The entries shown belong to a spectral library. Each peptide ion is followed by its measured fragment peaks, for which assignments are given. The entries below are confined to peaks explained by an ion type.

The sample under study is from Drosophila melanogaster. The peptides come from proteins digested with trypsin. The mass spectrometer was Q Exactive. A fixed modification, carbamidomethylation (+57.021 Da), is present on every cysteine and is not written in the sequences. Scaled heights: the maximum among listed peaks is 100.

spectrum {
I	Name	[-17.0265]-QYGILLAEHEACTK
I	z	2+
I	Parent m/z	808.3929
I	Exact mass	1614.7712
{110.072, 4%} [immonium H];
{129.102, 10%} [y(1)-H2O];
{130.086, 4%} [y(1)-NH3];
{136.076, 22%} [immonium Y];
{147.112, 9%} [y(1)];
{248.160, 7%} [y(2)];
{267.108, 2%} [internal EH];
{275.103, 2%} [b(2)];
{408.191, 8%} [y(3)];
{417.214, 78%} [a(4)];
{445.209, 76%} [b(4)];
{467.190, 5%} [internal AEHE];
{473.209, 5%} [y(8)²⁺];
{479.230, 13%} [y(4)];
{558.293, 38%} [b(5)];
{608.271, 7%} [y(5)];
{745.330, 24%} [y(6)];
{856.358, 3%} [y(7)-H2O];
{874.374, 25%} [y(7)];
{945.412, 78%} [y(8)];
{1058.493, 62%} [y(9)];
{1137.560, 3%} [b(10)];
{1171.571, 57%} [y(10)];
{1615.780, 100%} [parent]
}
Conf.: near certain

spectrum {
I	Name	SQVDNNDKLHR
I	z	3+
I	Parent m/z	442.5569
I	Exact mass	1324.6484
{101.072, 7%} [immonium Q];
{110.072, 29%} [immonium H];
{112.087, 12%} [immonium R-NH3];
{175.119, 100%} [y(1)];
{216.099, 26%} [b(2)];
{312.178, 27%} [y(2)];
{425.262, 33%} [y(3)];
{448.740, 25%} [y(7)²⁺];
{506.252, 20%} [y(8)²⁺];
{611.309, 13%} [y(10)-NH3²⁺];
{1110.564, 81%} [y(9)]
}
Conf.: near certain

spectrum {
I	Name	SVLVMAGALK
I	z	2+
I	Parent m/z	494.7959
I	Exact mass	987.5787
{104.053, 2%} [immonium M];
{129.066, 2%} [internal AG];
{129.102, 11%} [y(1)-H2O];
{130.087, 8%} [y(1)-NH3];
{147.113, 13%} [y(1)];
{159.113, 100%} [a(2)];
{185.165, 24%} [internal VL-CO];
{187.108, 44%} [b(2)];
{200.102, 2%} [internal AGA];
{213.160, 11%} [internal VL];
{260.196, 7%} [y(2)];
{282.182, 2%} [b(3)-H2O];
{300.192, 18%} [b(3)];
{313.184, 2%} [internal AGAL];
{331.143, 6%} [internal MAGA];
{388.253, 14%} [y(4)];
{459.292, 18%} [y(5)];
{590.333, 52%} [y(6)];
{689.399, 32%} [y(7)];
{802.486, 47%} [y(8)]
}
Conf.: near certain